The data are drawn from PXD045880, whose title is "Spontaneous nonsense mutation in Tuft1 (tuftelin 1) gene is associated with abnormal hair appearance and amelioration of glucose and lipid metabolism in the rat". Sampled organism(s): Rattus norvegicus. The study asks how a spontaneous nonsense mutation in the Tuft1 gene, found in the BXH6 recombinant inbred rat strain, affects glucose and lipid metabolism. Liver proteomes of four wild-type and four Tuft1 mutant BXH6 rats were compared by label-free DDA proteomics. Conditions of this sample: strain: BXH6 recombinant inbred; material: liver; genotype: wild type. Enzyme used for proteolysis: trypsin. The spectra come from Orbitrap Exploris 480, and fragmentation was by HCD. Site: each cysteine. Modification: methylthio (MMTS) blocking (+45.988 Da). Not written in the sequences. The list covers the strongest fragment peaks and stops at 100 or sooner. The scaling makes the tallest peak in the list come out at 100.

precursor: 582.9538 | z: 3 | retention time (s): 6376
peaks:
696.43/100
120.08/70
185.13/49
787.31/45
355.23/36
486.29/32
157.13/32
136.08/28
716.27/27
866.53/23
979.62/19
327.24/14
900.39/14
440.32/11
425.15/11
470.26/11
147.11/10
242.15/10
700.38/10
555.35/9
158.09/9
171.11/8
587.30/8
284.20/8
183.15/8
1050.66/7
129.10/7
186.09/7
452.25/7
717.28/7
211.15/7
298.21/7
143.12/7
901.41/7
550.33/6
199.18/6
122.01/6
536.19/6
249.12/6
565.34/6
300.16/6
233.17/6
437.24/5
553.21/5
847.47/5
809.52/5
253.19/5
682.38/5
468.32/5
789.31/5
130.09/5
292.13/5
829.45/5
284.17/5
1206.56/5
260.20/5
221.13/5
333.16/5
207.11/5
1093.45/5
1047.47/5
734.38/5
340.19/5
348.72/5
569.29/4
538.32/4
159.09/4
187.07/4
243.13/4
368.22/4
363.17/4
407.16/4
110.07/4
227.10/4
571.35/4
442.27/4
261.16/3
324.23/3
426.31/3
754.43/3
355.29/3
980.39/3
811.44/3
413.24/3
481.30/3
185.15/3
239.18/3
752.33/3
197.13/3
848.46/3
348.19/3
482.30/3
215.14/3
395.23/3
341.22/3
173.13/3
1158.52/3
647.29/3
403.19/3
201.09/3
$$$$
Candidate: LALTTAEFLAYQCEK
ID confidence: confident, 99%
Elemental formula: C78H123N17O24S2 | Theoretical neutral mass: 1745.8368 Da | Mass error: +1.6 ppm | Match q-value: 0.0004 | Stretches of unproven order: L1-A2, T4-A6, C13-E14
Fragment ions:
147.11 → y1
425.15 → y3
553.21 → y4
716.27 → y5
787.31 → y6
900.39 → y7
1047.47 → y8
185.13 → b2
298.21 → b3
571.35 → b6
700.38 → b7
129.10 → y1-18
130.09 → y1-17
536.19 → y4-17
482.30 → b5-18
682.38 → b7-18
829.45 → b8-18
157.13 → a2
348.19 → LAY internal
363.17 → AYQ internal
120.08 → imm F
136.08 → imm Y
Likely interfering peptide: IALGIPLPEIK (2+), giving y2 260.20, b4 355.23, y4 486.29, y6 696.43, y8 866.53, y9 979.62, y10 1050.66